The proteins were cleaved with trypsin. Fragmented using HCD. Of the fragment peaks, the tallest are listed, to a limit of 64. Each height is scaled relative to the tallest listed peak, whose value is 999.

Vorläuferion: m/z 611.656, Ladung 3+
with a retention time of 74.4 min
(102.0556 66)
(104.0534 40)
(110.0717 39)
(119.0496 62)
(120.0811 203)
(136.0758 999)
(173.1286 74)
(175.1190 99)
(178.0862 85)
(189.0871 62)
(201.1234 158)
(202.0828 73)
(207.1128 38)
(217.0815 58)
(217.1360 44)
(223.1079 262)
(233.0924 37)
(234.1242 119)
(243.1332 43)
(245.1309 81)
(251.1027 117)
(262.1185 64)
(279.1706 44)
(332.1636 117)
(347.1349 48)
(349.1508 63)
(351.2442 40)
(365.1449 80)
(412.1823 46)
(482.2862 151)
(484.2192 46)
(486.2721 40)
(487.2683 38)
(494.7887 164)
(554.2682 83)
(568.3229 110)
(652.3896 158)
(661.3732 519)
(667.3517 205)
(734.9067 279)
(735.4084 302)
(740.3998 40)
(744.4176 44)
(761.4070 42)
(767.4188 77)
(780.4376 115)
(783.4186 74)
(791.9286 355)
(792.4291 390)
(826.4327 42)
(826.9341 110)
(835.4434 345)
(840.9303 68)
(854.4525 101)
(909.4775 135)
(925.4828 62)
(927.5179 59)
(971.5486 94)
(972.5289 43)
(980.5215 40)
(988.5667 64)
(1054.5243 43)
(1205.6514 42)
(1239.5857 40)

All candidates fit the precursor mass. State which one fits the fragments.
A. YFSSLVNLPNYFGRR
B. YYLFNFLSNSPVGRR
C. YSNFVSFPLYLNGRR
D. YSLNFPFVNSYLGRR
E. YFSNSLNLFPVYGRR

YSNFVSFPLYLNGRR, choice C. Matched b and y ions: 3 for A, 2 for B, 10 for C, 4 for D and 3 for E.

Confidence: 99%
Identified fragments: [(120.0811, "immonium F"), (136.0758, "immonium Y"), (175.1190, "y(1)"), (202.0828, "int SN"), (223.1079, "a(2)"), (233.0924, "b(2)-H2O"), (234.1242, "int NF-CO"), (243.1332, "y(4)-NH3++"), (245.1309, "int FP"), (251.1027, "b(2)"), (262.1185, "int NF"), (332.1636, "int SFP"), (347.1349, "b(3)-H2O"), (349.1508, "int SNF"), (365.1449, "b(3)"), (486.2721, "y(8)-NH3++"), (494.7887, "y(8)++"), (568.3229, "y(9)++"), (661.3732, "y(11)++"), (734.9067, "y(12)++"), (735.4084, "y(12)++ isotope"), (761.4070, "y(6)-NH3"), (783.4186, "y(13)-NH3++"), (791.9286, "y(13)++"), (792.4291, "y(13)++ isotope"), (826.4327, "y(14)-H2O++"), (826.9341, "y(14)-NH3++"), (835.4434, "y(14)++"), (971.5486, "y(8)-NH3"), (988.5667, "y(8)"), (1205.6514, "y(10)-NH3")]